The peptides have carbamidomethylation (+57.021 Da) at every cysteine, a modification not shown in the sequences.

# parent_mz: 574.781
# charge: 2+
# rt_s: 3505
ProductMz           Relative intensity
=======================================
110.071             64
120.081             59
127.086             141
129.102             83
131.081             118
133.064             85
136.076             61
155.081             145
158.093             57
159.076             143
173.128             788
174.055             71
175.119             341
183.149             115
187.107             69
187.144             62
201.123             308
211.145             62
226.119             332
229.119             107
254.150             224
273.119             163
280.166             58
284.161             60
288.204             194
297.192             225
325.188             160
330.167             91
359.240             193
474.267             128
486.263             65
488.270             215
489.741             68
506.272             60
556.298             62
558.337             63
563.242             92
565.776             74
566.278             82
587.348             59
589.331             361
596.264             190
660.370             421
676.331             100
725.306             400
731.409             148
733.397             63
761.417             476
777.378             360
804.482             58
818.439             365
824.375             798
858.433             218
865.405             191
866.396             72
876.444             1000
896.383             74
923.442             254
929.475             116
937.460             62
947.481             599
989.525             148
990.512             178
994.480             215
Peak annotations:
175.119,y1+ +R
596.264,y4+ +FNC
725.306,y5+ +E
824.375,y6+ +V
923.442,y7+ +V
994.480,y8+ +A
155.081,b2+ +GP
226.119,b3+ +A
325.188,b4+ +V
158.093,y1-NH3+
127.086,a2+
297.192,a4+
565.776,precursor-H2O++
120.081,imm. F
566.278,precursor-H2O++ 13C
Top hit: GPAVVEFNCR - 99%
Mods: only the fixed ones; Chemical formula: C49H77N15O15S; Calculated monoisotopic mass: 1147.5444 Da; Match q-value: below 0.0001; Precursor neutral mass: 1147.547 Da; Residues the ladder does not order: G1-P2, F7-C9
Likely also present: TVESGSLDALR, 2+, precursor 574.30. Ions: b2+ 201.123, y2+ 288.204, b3+ 330.167, y3+ 359.240, y4+ 474.267, y7+ 731.409, y8+ 818.439, y9+ 947.481

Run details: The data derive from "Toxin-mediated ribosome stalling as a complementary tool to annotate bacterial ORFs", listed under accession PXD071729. Sample source (organism): Mycobacterium tuberculosis H37Rv. Digestion was done with trypsin. Data acquired on Orbitrap Eclipse.